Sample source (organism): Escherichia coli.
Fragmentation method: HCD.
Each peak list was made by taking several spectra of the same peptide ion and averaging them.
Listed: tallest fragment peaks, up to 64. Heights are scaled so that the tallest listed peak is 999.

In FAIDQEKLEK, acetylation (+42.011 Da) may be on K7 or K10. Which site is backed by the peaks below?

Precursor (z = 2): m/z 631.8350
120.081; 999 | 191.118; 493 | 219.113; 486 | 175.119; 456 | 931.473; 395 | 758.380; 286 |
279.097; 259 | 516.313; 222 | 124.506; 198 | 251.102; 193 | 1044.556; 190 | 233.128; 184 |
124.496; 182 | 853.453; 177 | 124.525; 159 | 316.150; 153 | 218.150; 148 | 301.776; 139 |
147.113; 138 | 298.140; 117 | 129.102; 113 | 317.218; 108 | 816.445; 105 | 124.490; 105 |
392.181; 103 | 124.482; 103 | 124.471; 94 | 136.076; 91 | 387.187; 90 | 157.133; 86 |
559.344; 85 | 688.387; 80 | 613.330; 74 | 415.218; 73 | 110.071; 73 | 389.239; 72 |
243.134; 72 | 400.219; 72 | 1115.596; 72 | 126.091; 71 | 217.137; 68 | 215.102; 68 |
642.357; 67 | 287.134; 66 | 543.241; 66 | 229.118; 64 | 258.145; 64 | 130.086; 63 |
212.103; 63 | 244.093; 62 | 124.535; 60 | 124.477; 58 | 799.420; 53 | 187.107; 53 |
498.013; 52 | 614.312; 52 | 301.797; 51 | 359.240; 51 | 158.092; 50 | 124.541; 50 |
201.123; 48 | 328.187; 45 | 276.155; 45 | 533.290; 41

The peptide is FAIDQEK(ac)LEK, with the modification on K7. There is a fit between y1 at 147.113, y2 at 276.155 and y3 at 389.239 and K7, and none between y1 at 147.113, y2 at 276.155 and y3 at 389.239 and K10.

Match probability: 99%
Annotation:
- imm F, 120.08
- imm K(ac)-NH3, 126.09
- y1-H2O, 129.10
- y1-NH3, 130.09
- y1, 147.11
- a2, 191.12
- b2, 219.11
- y2-H2O, 258.15
- y2, 276.16
- y3, 389.24
- int DQEK(ac), 543.24
- y4, 559.34
- y5, 688.39
- y6-NH3, 799.42
- y6, 816.45
- y7, 931.47
- y8, 1044.56
- y9, 1115.60